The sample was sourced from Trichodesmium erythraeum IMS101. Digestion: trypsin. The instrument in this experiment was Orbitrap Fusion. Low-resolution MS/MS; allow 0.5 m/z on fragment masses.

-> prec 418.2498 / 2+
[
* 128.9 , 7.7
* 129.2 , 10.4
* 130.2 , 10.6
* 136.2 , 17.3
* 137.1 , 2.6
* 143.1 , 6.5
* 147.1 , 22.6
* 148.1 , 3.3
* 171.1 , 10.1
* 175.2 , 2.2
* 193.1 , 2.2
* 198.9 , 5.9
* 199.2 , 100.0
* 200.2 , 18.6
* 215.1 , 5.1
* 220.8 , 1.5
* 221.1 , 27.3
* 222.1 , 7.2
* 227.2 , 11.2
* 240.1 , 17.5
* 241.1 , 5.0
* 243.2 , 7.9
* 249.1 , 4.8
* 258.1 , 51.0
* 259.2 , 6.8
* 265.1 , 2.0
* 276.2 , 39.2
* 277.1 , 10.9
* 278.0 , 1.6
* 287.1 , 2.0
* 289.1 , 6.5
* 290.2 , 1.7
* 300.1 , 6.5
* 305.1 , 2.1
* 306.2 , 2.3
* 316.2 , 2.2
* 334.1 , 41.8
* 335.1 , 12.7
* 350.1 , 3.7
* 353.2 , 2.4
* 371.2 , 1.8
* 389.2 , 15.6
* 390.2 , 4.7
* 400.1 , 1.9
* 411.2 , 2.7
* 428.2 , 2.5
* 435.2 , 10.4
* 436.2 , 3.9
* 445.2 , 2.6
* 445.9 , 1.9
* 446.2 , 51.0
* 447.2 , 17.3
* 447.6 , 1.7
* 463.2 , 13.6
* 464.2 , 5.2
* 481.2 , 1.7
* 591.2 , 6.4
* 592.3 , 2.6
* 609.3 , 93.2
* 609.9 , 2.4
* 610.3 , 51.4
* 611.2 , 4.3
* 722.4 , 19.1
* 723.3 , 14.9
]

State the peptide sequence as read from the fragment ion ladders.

The precursor ion at m/z 418.2498 carries charge 2+, so its neutral mass is 834.485 Da.

y ladder (C-terminus first), start = water + proton (19.018):
y1 147.1: +128.1 = K/Q
y2 276.2: +129.1 = E
y3 389.2: +113.0 = L/I
y4 446.2: +57.0 = G
y5 609.3: +163.1 = Y
y6 722.4: +113.1 = L/I
The last y ion falls 113.1 short of MH+, which corresponds to L/I

b series | from N-terminus | start H+ (1.007):
b2 227.2: +226.2 = a gap that may be E + P, or L/I + L/I (this step gives no order)
b3 390.2: +163.0 = Y

LIYGLEK matches; calculated mass 834.485 Da. Telling L from I or K from Q takes more than these masses.

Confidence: very strong, 99%
Labelled peaks: [(136.2, "imm Y"), (147.1, "y1"), (199.2, "a2"), (227.2, "b2"), (258.1, "y2-18"), (276.2, "y2"), (389.2, "y3"), (390.2, "b3"), (428.2, "y4-18"), (446.2, "y4"), (591.2, "y5-18"), (609.3, "y5"), (722.4, "y6")]